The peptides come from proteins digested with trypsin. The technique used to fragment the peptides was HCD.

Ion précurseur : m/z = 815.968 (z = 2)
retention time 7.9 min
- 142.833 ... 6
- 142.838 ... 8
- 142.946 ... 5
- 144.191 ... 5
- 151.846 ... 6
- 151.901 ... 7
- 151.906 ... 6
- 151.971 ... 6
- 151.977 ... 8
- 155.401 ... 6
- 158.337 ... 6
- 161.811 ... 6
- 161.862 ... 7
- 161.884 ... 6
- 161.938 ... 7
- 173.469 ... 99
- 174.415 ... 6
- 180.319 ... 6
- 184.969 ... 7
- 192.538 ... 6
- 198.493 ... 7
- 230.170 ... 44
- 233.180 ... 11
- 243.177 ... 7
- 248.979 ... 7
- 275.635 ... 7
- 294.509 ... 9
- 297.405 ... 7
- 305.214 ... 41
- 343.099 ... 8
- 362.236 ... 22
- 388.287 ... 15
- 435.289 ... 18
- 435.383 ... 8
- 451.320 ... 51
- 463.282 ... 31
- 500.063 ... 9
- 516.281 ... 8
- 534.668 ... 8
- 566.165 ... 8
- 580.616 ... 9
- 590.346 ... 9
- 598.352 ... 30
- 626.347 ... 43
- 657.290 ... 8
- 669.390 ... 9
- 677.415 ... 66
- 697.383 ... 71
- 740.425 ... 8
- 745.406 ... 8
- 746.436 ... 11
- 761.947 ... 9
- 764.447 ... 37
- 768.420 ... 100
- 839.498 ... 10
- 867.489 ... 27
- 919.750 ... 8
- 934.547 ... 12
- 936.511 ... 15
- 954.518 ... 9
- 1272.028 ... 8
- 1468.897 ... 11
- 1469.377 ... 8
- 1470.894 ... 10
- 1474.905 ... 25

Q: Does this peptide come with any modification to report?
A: Yes, the peptide has an iTRAQ 8-plex tag on the N-terminus and an iTRAQ 8-plex tag on K10.

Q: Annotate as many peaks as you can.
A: 305.21 cleaved tag | 362.24 b(1) | 435.29 a(2) | 451.32 y(1) | 463.28 b(2) | 598.35 a(3) | 626.35 b(3) | 669.39 a(4) | 677.42 y(3) | 697.38 b(4) | 740.43 a(5) | 746.44 y(4)-H2O | 764.45 y(4) | 768.42 b(5) | 839.50 a(6) | 867.49 b(6) | 934.55 y(6) | 936.51 b(7)-H2O | 954.52 b(7)

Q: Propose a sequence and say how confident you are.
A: [iTRAQ8plex]-GTYAAVSPEK[iTRAQ8plex] - secure, 99%

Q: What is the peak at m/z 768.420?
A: It is b(5) at m/z 768.420: the first 5 residues (GTYAA), charge 1+.

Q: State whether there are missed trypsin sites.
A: No missed cleavages.

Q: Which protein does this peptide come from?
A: Aromatic/aminoadipate aminotransferase 1 (ARO8, P53090), residues 471 to 480.

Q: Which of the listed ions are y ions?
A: y1, y3, y4 and y6.